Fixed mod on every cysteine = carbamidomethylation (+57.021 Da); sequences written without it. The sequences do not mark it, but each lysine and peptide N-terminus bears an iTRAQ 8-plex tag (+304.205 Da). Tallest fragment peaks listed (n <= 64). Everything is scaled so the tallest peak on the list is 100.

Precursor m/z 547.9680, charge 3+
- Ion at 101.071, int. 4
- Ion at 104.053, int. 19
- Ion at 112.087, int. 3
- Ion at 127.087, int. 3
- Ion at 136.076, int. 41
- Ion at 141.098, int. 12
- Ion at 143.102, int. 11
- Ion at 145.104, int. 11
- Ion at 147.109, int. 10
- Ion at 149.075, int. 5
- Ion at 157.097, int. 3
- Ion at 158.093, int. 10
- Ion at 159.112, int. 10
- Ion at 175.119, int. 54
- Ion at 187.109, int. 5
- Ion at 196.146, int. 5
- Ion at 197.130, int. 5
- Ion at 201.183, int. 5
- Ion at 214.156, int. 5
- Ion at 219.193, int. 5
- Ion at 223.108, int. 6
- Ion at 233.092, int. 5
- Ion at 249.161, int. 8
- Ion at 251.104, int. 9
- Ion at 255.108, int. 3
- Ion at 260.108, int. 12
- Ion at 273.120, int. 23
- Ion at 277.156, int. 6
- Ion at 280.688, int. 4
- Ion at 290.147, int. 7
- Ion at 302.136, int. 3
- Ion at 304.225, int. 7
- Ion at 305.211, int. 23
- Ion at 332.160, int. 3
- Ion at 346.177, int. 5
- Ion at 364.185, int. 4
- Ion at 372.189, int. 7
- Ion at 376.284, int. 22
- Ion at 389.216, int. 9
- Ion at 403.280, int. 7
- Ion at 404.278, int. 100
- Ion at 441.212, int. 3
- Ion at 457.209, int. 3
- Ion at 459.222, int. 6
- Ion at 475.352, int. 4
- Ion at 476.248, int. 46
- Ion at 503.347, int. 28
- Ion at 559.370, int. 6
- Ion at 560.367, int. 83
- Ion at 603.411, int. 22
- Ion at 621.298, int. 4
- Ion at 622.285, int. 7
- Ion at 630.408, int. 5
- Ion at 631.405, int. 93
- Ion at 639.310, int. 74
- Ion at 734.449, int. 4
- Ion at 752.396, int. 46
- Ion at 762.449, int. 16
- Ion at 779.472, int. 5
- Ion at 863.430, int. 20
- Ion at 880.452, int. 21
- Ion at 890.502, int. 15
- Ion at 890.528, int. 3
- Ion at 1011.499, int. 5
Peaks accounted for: 175.12: y(1) +R | 290.15: y(2) +D | 389.22: y(3) +V | 476.25: y(4) +S | 639.31: y(5) +Y | 752.40: y(6) +L | 880.45: y(7) +Q | 1011.50: y(8) +M | 404.28: b(1) +V | 503.35: b(2) +V | 560.37: b(3) +G | 631.41: b(4) +A | 762.45: b(5) +M | 890.50: b(6) +Q | 158.09: y(1)-NH3 | 273.12: y(2)-NH3 | 372.19: y(3)-NH3 | 459.22: y(4)-NH3 | 621.30: y(5)-H2O | 622.29: y(5)-NH3 | 863.43: y(7)-NH3 | 376.28: a(1) | 475.35: a(2) | 603.41: a(4) | 734.45: a(5) | 157.10: int(VG) | 159.11: int(SV-CO) | 187.11: int(SV) | 223.11: int(YS-CO) | 233.09: int(YS-H2O) | 249.16: int(LY-CO) | 251.10: int(YS) | 260.11: int(MQ) | 277.16: int(LY) | 302.14: int(SVD) | 346.18: int(LYS-H2O) | 364.19: int(LYS) | 101.07: immonium Q | 104.05: immonium M | 112.09: immonium R-NH3 | 136.08: immonium Y | 305.21: cleaved tag
Hits:
#1 VVGAMQLYSVDR (99%)
Formula: C65[13C]7H120N19[15N]O21S
Mass error: -2.5 ppm
Bond coverage: 11 of 11
Precursor neutral mass: 1640.882 Da
Order taken from the database: none

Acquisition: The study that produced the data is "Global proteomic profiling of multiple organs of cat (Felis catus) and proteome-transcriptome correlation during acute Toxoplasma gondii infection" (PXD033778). Taxon: Felis catus. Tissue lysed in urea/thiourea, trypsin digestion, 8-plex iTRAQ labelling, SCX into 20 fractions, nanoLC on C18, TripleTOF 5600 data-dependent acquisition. Experimental condition: time: 7 days post-infection. Proteins were digested with trypsin. Measurements were performed with TripleTOF 5600 as the instrument.